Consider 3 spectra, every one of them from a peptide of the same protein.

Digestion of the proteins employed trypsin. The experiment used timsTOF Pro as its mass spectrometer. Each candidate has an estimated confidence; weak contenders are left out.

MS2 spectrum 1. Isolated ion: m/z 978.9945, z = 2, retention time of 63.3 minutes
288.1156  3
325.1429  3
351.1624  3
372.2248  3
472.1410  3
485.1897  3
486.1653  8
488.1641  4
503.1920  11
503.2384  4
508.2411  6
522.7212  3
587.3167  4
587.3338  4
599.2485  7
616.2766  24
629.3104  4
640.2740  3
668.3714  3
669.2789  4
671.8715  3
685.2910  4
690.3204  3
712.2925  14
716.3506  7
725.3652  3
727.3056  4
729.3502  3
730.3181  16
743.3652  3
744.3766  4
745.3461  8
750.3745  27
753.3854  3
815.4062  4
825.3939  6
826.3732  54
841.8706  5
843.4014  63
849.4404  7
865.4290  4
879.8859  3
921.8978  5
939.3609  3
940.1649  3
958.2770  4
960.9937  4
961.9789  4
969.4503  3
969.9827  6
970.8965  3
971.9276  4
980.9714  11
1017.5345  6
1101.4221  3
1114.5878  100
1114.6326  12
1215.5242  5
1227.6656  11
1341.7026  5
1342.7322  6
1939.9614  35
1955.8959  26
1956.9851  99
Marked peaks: {"372.2248": "y3", "485.1897": "b4-H2O", "486.1653": "b4-NH3", "503.1920": "b4", "587.3167": "y5", "599.2485": "b5-NH3", "616.2766": "b5", "730.3181": "b6", "750.3745": "y6", "815.4062": "a7", "825.3939": "b7-H2O", "826.3732": "b7-NH3", "843.4014": "b7", "849.4404": "y7", "865.4290": "y15++", "969.9827": "prec-H2O++", "1017.5345": "y9", "1114.5878": "y10", "1227.6656": "y11", "1341.7026": "y12", "1956.9851": "prec"}
Matches:
* QVDC[+57.0215]LNLPPAVYTNPQK	almost certain

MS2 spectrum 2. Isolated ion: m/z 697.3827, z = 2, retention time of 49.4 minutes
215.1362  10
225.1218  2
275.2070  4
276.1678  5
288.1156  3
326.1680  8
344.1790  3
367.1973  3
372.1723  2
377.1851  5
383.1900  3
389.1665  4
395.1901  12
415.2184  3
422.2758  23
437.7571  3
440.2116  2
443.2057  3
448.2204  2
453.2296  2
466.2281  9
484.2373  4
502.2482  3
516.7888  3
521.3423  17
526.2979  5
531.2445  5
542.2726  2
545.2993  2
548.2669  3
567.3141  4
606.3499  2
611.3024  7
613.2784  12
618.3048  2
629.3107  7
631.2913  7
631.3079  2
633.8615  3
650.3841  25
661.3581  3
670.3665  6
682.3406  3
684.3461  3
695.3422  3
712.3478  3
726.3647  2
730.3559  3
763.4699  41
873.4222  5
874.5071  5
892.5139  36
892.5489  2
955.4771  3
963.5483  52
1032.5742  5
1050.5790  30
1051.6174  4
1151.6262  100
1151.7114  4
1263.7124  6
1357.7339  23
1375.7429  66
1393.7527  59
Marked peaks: {"215.1362": "a2", "225.1218": "b2-H2O", "275.2070": "y2", "276.1678": "internal FK", "288.1156": "internal SAE", "326.1680": "b3-H2O", "344.1790": "b3", "372.1723": "internal ELE", "389.1665": "internal TSAE", "422.2758": "y3", "437.7571": "y7-H2O++", "484.2373": "b5-H2O", "502.2482": "b5", "516.7888": "y9-H2O++", "521.3423": "y4", "567.3141": "y10-H2O++", "613.2784": "b6-H2O", "631.2913": "b6", "650.3841": "y5", "726.3647": "b7-H2O", "763.4699": "y6", "873.4222": "b8", "874.5071": "y7-H2O", "892.5139": "y7", "963.5483": "y8", "1032.5742": "y9-H2O", "1050.5790": "y9", "1151.6262": "y10", "1393.7527": "prec"}
Matches:
* ELTSAELEVFKK	almost certain

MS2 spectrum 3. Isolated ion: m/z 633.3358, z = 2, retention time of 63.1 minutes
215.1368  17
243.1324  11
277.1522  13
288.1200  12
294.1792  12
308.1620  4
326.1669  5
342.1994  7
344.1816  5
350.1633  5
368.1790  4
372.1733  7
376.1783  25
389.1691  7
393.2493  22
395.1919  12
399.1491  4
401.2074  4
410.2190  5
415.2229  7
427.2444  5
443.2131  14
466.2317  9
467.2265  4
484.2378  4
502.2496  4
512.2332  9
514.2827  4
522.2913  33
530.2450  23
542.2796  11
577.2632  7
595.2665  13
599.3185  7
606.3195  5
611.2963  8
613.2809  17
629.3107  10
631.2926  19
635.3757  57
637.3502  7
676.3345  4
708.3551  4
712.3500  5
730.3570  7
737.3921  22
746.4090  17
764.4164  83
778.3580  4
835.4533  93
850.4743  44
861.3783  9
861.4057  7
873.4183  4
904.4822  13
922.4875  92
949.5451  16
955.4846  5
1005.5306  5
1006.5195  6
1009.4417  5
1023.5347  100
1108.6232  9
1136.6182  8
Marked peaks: {"215.1368": "a2", "243.1324": "b2", "277.1522": "y2-NH3", "288.1200": "internal SAE", "294.1792": "y2", "326.1669": "b3-H2O", "342.1994": "internal LEV", "344.1816": "b3", "372.1733": "internal ELE", "389.1691": "internal TSAE", "393.2493": "y3", "443.2131": "internal AELE", "484.2378": "b5-H2O", "502.2496": "b5", "522.2913": "y4", "613.2809": "b6-H2O", "631.2926": "b6", "635.3757": "y5", "746.4090": "y6-H2O", "764.4164": "y6", "835.4533": "y7", "873.4183": "b8", "904.4822": "y8-H2O", "922.4875": "y8", "1005.5306": "y9-H2O", "1023.5347": "y9", "1136.6182": "y10"}
Matches:
* ELTSAELEVFK	almost certain

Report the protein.
Apolipoprotein M (LOC106571128, A0A1S3M8M8, Salmo salar).

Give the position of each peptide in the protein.
ELTSAELEVFK (147-157), ELTSAELEVFKK (147-158), QVDCLNLPPAVYTNPQK (159-175).

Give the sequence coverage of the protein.
29 of the 223 residues, or 13%.